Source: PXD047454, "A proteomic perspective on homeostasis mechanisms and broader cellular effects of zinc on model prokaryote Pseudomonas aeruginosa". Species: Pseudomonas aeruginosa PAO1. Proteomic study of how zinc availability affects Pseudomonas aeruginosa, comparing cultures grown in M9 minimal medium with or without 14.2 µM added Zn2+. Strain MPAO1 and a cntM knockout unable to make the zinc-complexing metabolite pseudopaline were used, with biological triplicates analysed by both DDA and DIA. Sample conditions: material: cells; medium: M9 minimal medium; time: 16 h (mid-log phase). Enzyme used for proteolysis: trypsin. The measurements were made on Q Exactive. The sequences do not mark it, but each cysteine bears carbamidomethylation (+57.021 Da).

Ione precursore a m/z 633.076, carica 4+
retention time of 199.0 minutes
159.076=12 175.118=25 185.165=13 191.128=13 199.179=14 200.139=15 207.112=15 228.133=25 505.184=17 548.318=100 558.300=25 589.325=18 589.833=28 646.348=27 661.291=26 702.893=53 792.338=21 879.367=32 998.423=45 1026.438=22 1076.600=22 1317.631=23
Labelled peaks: 175.12 (y1+) | 548.32 (y4+) | 1076.60 (y9+) | 589.33 (y10++) | 646.35 (y11++) | 702.89 (y12++) | 661.29 (b5+) | 792.34 (b6+) | 879.37 (b7+) | 1026.44 (b8+) | 200.14 (internal IN-CO) | 228.13 (internal IN)
Putative IDs:
- YREPDMSFVINTTDALKPYLR - 98%
Modified residues: none
Elemental formula: C114H177N29O34S
Monoisotopic mass: 2528.2733 Da
Explained intensity: 66%
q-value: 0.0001
Protein's organism: Pseudomonas aeruginosa
Observed mass: 2528.275 Da
Order taken from the database: Y1-D5, T13-K17, P18-L20